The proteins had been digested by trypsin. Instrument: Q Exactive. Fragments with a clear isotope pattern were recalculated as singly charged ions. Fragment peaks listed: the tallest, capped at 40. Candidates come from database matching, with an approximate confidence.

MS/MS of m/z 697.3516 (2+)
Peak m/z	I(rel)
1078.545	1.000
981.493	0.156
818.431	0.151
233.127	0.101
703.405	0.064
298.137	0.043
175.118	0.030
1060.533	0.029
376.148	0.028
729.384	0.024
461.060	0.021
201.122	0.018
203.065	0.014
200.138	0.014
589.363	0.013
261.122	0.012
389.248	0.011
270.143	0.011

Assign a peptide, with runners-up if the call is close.
DSIPYDNSILTR [high]

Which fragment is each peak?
{"1078.545": "y9", "981.493": "y8", "818.431": "y7", "233.127": "int. PY-CO", "703.405": "y6", "298.137": "b3-H2O", "175.118": "y1", "1060.533": "y9-H2O", "376.148": "int. PYD", "201.122": "int. SI", "203.065": "b2", "589.363": "y5", "261.122": "int. PY", "389.248": "y3"}

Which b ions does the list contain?
b2.

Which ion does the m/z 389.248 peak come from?
Assignment for m/z 389.248: y3, i.e. the last 3 residues (LTR), charge 1+.